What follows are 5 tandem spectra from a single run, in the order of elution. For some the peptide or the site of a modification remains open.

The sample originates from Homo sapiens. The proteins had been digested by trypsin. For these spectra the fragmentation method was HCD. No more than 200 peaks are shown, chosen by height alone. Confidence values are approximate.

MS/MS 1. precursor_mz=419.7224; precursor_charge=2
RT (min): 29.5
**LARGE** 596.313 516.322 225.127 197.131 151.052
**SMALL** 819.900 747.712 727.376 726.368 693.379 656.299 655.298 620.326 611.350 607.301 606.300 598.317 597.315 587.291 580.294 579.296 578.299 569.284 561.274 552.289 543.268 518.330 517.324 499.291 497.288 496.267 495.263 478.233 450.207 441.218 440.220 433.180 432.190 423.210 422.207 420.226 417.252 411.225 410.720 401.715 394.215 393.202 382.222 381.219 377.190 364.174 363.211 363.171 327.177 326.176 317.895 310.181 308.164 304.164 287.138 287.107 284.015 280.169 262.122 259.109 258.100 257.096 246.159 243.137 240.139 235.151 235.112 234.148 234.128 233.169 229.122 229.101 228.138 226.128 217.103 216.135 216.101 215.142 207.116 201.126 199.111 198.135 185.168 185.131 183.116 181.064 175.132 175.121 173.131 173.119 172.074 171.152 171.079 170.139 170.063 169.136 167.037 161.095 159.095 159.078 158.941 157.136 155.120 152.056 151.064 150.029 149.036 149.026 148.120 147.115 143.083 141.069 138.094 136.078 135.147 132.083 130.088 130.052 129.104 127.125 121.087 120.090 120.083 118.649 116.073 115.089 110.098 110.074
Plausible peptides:
1. [+42.0106]-SLTNFSK 0.99
Monoisotopic mass: 837.4232 Da | Explained intensity: 41% | Cleavages seen: 6 of 6
Ion assignments:
m/z 120.08: imm. F
m/z 121.09: imm. F iso1
m/z 129.10: y1-H2O
m/z 130.05: b1
m/z 130.09: y1-NH3
m/z 147.12: y1
m/z 148.12: y1 iso1
m/z 215.14: a2
m/z 216.14: y2-H2O
m/z 225.13: b2-H2O
m/z 226.13: b2-H2O iso1
m/z 234.15: y2
m/z 235.15: y2 iso1
m/z 243.14: b2
m/z 326.18: b3-H2O
m/z 327.18: b3-H2O iso1
m/z 363.17: int(TNF)
m/z 363.21: y3-H2O
m/z 364.17: int(TNF) iso1
m/z 381.22: y3
m/z 382.22: y3 iso1
m/z 410.72: p-H2O++
m/z 411.23: p-H2O++ iso1
m/z 440.22: b4-H2O
m/z 450.21: int(TNFS)
m/z 478.23: y4-NH3
m/z 495.26: y4
m/z 496.27: y4 iso1
m/z 578.30: y5-H2O
m/z 587.29: b5-H2O
m/z 596.31: y5
m/z 597.32: y5 iso1
m/z 598.32: y5 iso2

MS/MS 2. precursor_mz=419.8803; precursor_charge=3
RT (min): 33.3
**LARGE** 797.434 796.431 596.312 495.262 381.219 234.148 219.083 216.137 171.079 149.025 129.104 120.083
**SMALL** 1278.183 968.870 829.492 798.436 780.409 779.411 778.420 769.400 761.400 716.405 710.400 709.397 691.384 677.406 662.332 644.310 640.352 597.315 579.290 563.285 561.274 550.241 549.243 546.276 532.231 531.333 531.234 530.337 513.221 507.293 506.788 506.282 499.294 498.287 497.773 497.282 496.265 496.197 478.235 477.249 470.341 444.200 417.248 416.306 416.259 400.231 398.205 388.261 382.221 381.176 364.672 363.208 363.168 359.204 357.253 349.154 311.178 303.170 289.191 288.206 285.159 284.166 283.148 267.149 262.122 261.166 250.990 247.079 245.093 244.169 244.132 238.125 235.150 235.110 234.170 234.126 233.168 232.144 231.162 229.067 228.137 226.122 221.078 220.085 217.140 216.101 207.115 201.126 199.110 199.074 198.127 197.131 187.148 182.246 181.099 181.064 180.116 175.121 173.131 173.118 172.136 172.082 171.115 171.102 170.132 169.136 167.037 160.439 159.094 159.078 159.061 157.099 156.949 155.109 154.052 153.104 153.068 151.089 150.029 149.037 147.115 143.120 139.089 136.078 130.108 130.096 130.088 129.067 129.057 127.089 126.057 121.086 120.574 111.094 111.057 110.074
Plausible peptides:
1. DMSKSLTNFSK 0.99
Monoisotopic mass: 1256.6071 Da | Explained intensity: 63% | Cleavages seen: 8 of 10
Ion assignments:
m/z 120.08: imm. F
m/z 121.09: imm. F iso1
m/z 129.10: y1-H2O
m/z 130.09: y1-NH3
m/z 130.11: y1-H2O iso1
m/z 147.12: y1
m/z 173.13: int(SL-CO)
m/z 201.13: int(SL)
m/z 207.12: int(FS-CO)
m/z 216.10: int(TN)
m/z 216.14: y2-H2O
m/z 217.14: y2-H2O iso1
m/z 219.08: a2
m/z 220.09: a2 iso1
m/z 229.07: b2-H2O
m/z 234.13: int(NF-CO)
m/z 234.15: y2
m/z 235.11: int(FS)
m/z 235.15: y2 iso1
m/z 247.08: b2
m/z 262.12: int(NF)
m/z 285.16: int(SKS-H2O)
m/z 303.17: int(SKS)
m/z 349.15: int(NFS)
m/z 363.17: int(TNF)
m/z 363.21: y3-H2O
m/z 381.22: y3
m/z 382.22: y3 iso1
m/z 416.26: int(SKSL)
m/z 444.20: b4-H2O
m/z 477.25: y4-H2O
m/z 478.24: y4-NH3
m/z 495.26: y4
m/z 496.27: y4 iso1
m/z 497.28: y9-H2O++
m/z 497.77: y9-NH3++
m/z 506.28: y9++
m/z 506.79: y9++ iso1
m/z 507.29: y9++ iso2
m/z 531.23: b5-H2O
m/z 549.24: b5
m/z 550.24: b5 iso1
m/z 579.29: y5-NH3
m/z 596.31: y5
m/z 597.32: y5 iso1
m/z 644.31: b6-H2O
m/z 662.33: b6
m/z 691.38: y6-H2O
m/z 709.40: y6
m/z 710.40: y6 iso1
m/z 778.42: y7-H2O
m/z 779.41: y7-NH3
m/z 780.41: y7-NH3 iso1
m/z 796.43: y7
m/z 797.43: y7 iso1
m/z 798.44: y7 iso2

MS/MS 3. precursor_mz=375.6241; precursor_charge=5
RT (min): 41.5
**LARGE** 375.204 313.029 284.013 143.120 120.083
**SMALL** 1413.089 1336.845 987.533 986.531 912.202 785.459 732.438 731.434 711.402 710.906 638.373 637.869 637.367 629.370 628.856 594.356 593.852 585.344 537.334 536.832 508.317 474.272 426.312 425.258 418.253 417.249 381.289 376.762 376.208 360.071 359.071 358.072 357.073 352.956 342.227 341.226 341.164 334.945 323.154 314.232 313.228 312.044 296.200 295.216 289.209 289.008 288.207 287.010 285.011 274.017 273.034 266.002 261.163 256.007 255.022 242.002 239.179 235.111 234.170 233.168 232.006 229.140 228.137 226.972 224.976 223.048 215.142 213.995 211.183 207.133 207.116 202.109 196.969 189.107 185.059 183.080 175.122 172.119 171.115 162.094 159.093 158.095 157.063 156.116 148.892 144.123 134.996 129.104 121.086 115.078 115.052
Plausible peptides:
1. GLGILFSNGKRWKEIR 0.99
Monoisotopic mass: 1873.0686 Da | Explained intensity: 41% | Cleavages seen: 12 of 15
Ion assignments:
m/z 120.08: imm. F
m/z 121.09: imm. F iso1
m/z 143.12: a2
m/z 144.12: a2 iso1
m/z 158.10: y1-NH3
m/z 159.09: imm. W
m/z 171.12: b2
m/z 172.12: b2 iso1
m/z 175.12: y1
m/z 228.14: b3
m/z 229.14: b3 iso1
m/z 288.21: y2
m/z 289.21: y2 iso1
m/z 313.23: a4
m/z 314.23: a4 iso1
m/z 341.23: b4
m/z 342.23: int(GKR)
m/z 417.25: y3
m/z 418.25: y3 iso1
m/z 474.27: y11+++
m/z 508.32: y7++
m/z 536.83: y8++
m/z 537.33: y8++ iso1
m/z 585.34: y9-NH3++
m/z 593.85: y9++
m/z 594.36: y9++ iso1
m/z 628.86: y10-NH3++
m/z 637.37: y10++
m/z 637.87: y10++ iso1
m/z 638.37: y10++ iso2
m/z 710.91: y11++
m/z 711.40: y11++ iso1
m/z 731.43: y5
m/z 732.44: y5 iso1

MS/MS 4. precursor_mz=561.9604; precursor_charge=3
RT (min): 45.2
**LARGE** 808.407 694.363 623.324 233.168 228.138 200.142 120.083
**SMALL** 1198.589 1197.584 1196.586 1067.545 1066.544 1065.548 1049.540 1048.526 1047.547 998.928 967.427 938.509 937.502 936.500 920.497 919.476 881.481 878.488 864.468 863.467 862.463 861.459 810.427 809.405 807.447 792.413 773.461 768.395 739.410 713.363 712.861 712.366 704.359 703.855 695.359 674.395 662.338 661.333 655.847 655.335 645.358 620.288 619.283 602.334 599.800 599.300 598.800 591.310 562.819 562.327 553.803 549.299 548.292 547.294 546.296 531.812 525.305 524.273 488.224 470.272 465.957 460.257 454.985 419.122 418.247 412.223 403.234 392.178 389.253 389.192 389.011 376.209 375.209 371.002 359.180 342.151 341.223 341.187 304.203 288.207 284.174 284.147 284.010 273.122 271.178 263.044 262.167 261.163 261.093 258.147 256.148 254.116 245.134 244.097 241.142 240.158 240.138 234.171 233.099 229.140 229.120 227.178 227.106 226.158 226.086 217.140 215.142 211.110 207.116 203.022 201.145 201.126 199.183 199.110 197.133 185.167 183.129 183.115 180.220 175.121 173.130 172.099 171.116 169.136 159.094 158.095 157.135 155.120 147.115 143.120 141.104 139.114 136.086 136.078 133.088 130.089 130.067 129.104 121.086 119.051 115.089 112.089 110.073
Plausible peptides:
1. FLNLM[+15.9949]EKFNENLR 0.99
Monoisotopic mass: 1682.8450 Da | Explained intensity: 37% | Cleavages seen: 8 of 12
Ion assignments:
m/z 112.09: imm. R-NH3
m/z 120.08: imm. F
m/z 121.09: imm. F iso1
m/z 158.10: y1-NH3
m/z 175.12: y1
m/z 233.17: a2
m/z 234.17: a2 iso1
m/z 261.16: b2
m/z 262.17: b2 iso1
m/z 271.18: y2-NH3
m/z 288.21: y2
m/z 341.22: int(LNL)
m/z 375.21: b3
m/z 376.21: b3 iso1
m/z 598.80: y9++
m/z 599.30: y9++ iso1
m/z 599.80: y9++ iso2
m/z 655.34: y10++
m/z 703.86: y11-NH3++
m/z 704.36: y11-NH3++ iso1
m/z 712.37: y11++
m/z 712.86: y11++ iso1
m/z 713.36: y11++ iso2
m/z 792.41: y6
m/z 920.50: y7
m/z 1049.54: y8
m/z 1196.59: y9
m/z 1197.58: y9 iso1
m/z 1198.59: y9 iso2

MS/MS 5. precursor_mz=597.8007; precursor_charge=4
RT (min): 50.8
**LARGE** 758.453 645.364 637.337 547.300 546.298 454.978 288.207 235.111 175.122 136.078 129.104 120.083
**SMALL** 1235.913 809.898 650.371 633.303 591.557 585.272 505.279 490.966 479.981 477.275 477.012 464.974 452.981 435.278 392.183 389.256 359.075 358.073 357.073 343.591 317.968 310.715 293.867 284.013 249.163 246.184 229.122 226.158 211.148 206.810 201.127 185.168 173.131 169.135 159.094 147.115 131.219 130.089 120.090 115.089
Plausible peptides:
1. RSIEDRVQEEARC[+57.0215]LVEELR selected as M+1 0.60
2. RSIEDRVQ[+0.9840]EEARC[+57.0215]LVEELR 0.30
Deamidation and a 13C precursor both add about 1 Da.
Ion assignments for the leading candidate:
m/z 175.12: y1
m/z 288.21: y2
m/z 546.30: y4
m/z 547.30: y4 iso1
m/z 645.36: y5
m/z 758.45: y6